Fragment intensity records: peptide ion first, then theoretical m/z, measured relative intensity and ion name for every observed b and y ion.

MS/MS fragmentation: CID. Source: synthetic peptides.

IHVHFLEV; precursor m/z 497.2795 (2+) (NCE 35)
438.740|1.00 b7++
747.430|0.20 b6
440.737|0.07 y7++
743.409|0.07 y6
876.473|0.07 b7
360.213|0.06 y3
374.219|0.06 b6++
634.346|0.06 b5
251.150|0.05 b2
247.129|0.04 y2
487.278|0.04 b4
350.219|0.02 b3
644.340|0.02 y5
507.281|0.01 y4

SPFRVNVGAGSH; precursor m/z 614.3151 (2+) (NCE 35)
1072.553|1.00 b11
800.441|0.48 b7
928.500|0.44 b9
428.189|0.42 y5
587.330|0.32 b5
985.521|0.31 b10
701.373|0.24 b6
857.463|0.21 b8
527.257|0.19 y6
300.130|0.15 y3
522.273|0.15 y10++
570.799|0.13 y11++
488.262|0.12 b4
243.109|0.10 y2
371.167|0.10 y4
740.369|0.10 y8
641.300|0.09 y7
429.235|0.08 b8++
536.780|0.07 b11++
1043.538|0.07 y10
896.470|0.05 y9
448.738|0.03 y9++
493.264|0.03 b10++
264.132|0.02 y6++
400.724|0.02 b7++
464.754|0.02 b9++

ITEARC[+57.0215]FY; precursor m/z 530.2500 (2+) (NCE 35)
845.361|1.00 y6
878.419|0.54 b7
439.713|0.40 b7++
716.318|0.31 y5
215.139|0.27 b2
946.409|0.24 y7
182.081|0.21 y1
473.708|0.20 y7++
645.281|0.15 y4
731.350|0.12 b6
571.320|0.11 b5
423.184|0.09 y6++
329.150|0.08 y2
489.180|0.07 y3
415.219|0.05 b4
344.182|0.03 b3
366.179|0.02 b6++

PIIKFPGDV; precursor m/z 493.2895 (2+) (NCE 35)
775.435|1.00 y7
211.144|0.29 b2
434.750|0.26 b8++
662.351|0.21 y6
387.187|0.17 y4
888.519|0.09 y8
534.256|0.08 y5
324.228|0.07 b3
599.392|0.07 b5
868.493|0.07 b8
444.763|0.04 y8++
452.323|0.04 b4
388.221|0.03 y7++
753.466|0.03 b7
233.113|0.02 y2
377.237|0.02 b7++
331.679|0.01 y6++
696.444|0.01 b6

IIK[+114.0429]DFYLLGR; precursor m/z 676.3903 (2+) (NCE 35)
563.306|1.00 y8++
883.467|0.55 y7
619.848|0.39 y9++
1125.605|0.30 y8
469.313|0.25 b3
768.440|0.19 y6
1120.640|0.19 b8
458.309|0.18 y4
345.224|0.15 y3
621.372|0.14 y5
232.140|0.13 y2
894.472|0.13 b6
1007.556|0.09 b7
584.340|0.08 b4
731.409|0.05 b5
227.175|0.03 b2
1177.662|0.02 b9

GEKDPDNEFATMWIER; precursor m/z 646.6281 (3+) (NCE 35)
603.325|1.00 y4
552.236|0.48 b10++
668.280|0.43 b12++
835.413|0.42 y6
516.717|0.34 b9++
817.861|0.33 b14++
906.450|0.32 y7
734.365|0.28 y5
527.246|0.27 b5
417.246|0.25 y3
602.759|0.25 b11++
761.319|0.25 b13++
882.383|0.22 b15++
885.358|0.18 b8
443.183|0.17 b8++
304.162|0.13 y2
418.210|0.12 y6++
876.406|0.08 y14++
1053.519|0.08 y8
1103.464|0.08 b10
1032.427|0.07 b9
430.193|0.05 b4
453.729|0.05 y7++
367.686|0.04 y5++
756.316|0.04 b7
754.846|0.03 y12++
302.166|0.02 y4++
591.784|0.02 y9++
812.359|0.02 y13++
1204.512|0.02 b11
315.166|0.01 b3
378.662|0.01 b7++
706.319|0.01 y11++
1335.552|0.01 b12

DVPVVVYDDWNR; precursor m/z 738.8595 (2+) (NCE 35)
631.812|1.00 y10++
868.358|0.26 y6
967.427|0.22 y7
609.361|0.15 b6
681.346|0.14 y11++
1066.495|0.13 y8
510.292|0.12 b5
705.295|0.10 y5
411.224|0.06 b4
772.424|0.05 b7
590.268|0.04 y4
1262.616|0.04 y10
1302.600|0.04 b11
475.241|0.03 y3
583.285|0.03 y9++
887.451|0.03 b8
1002.478|0.02 b9
1188.557|0.02 b10
289.162|0.01 y2
312.155|0.01 b3
484.217|0.01 y7++
1165.564|0.01 y9

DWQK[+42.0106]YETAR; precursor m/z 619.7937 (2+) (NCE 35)
639.310|1.00 y5
809.415|0.80 y6
469.241|0.74 y7++
600.278|0.61 b4
476.246|0.52 y4
937.474|0.49 y7
347.204|0.39 y3
763.341|0.28 b5
892.384|0.23 b6
302.114|0.22 b2
562.280|0.15 y8++
430.172|0.14 b3
993.431|0.14 b7
246.156|0.12 y2
1064.468|0.08 b8
446.695|0.07 b6++
175.119|0.01 y1
300.642|0.01 b4++

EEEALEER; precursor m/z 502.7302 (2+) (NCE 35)
433.204|1.00 y3
546.288|0.47 y4
304.162|0.41 y2
617.325|0.17 y5
746.368|0.09 y6
373.688|0.06 y6++
175.119|0.04 y1
259.092|0.03 b2
388.135|0.02 b3
572.256|0.02 b5
459.172|0.01 b4

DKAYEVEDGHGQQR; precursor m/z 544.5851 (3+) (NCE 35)
694.813|1.00 y12++
659.295|0.29 y11++
341.673|0.17 y6++
488.258|0.16 y4
513.242|0.10 y9++
399.186|0.08 y7++
577.763|0.08 y10++
244.129|0.05 b2
682.338|0.05 y6
950.410|0.05 b8
313.162|0.04 y5++
315.166|0.04 b3
797.365|0.04 y7
463.707|0.03 y8++
926.407|0.03 y8
431.236|0.02 y3
478.230|0.02 b4
572.749|0.02 b10++
607.272|0.02 b5
625.316|0.02 y5
706.341|0.02 b6
835.383|0.02 b7
303.178|0.01 y2
504.219|0.01 b9++
1025.476|0.01 y9

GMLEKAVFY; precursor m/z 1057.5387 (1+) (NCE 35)
876.465|1.00 b8
729.396|0.82 b7
630.328|0.26 b6
431.196|0.08 b4
559.291|0.08 b5
627.350|0.07 y5
756.393|0.04 y6
869.477|0.04 y7
428.218|0.02 y3
499.255|0.02 y4

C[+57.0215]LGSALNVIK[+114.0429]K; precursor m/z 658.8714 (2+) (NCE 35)
1043.621|1.00 y9
601.403|0.65 y4
715.446|0.64 y5
828.530|0.55 y6
502.335|0.49 y3
389.251|0.39 y2
899.567|0.37 y7
1170.630|0.30 b10
602.297|0.25 b6
986.599|0.25 y8
274.122|0.21 b2
331.143|0.20 b3
716.340|0.18 b7
815.408|0.15 b8
928.492|0.14 b9
522.314|0.12 y9++
489.213|0.09 b5
418.175|0.08 b4
578.856|0.05 y10++
585.819|0.05 b10++
493.803|0.04 y8++
358.227|0.02 y5++
450.287|0.02 y7++
414.769|0.01 y6++
1156.705|0.01 y10

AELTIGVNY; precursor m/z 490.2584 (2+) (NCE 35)
798.436|1.00 b8
182.081|0.75 y1
779.430|0.64 y7
201.087|0.26 b2